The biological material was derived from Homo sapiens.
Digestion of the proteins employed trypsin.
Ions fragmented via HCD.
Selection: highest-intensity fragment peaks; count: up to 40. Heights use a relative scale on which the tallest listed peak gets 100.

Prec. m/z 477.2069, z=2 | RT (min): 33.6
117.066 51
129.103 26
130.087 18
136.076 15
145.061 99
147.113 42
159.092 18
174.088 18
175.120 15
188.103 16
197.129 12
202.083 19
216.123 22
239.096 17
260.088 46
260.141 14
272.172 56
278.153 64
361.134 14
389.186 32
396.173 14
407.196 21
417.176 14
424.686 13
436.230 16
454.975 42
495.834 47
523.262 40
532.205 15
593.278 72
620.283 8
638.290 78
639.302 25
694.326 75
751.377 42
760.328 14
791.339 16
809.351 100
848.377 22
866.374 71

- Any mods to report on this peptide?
  None to report.

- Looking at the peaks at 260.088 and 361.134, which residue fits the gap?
  The residue mass of threonine (T) is 101.048, which matches the gap of 101.046.

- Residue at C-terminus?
  It is lysine (K).

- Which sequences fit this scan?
  - SGDTWEMK [99%]

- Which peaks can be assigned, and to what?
  y1 147.113; y2 278.153; y3 407.196; y4 593.278; y5 694.326; y6 809.351; y7 866.374; b2 145.061; b3 260.088; b4 361.134; y1-H2O 129.103; y1-NH3 130.087; y2-H2O 260.141; y3-H2O 389.186; y6-H2O 791.339; y6-H2O^2 396.173; y7-H2O^2 424.686; a2 117.066; internal TWE 417.176; internal DTWE 532.205; immonium W 159.092

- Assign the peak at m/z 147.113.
  Peak at m/z 147.113, assigned y1: the last residue (K), charge 1+.

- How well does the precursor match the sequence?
  The m/z calculates to 477.2053, so the error is +3.4 ppm.

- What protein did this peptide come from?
  Spermatogenesis-associated protein 12 (SPATA12, Q7Z6I5), residues 15 to 22.

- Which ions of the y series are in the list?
  y1, y2, y3, y4, y5, y6 and y7.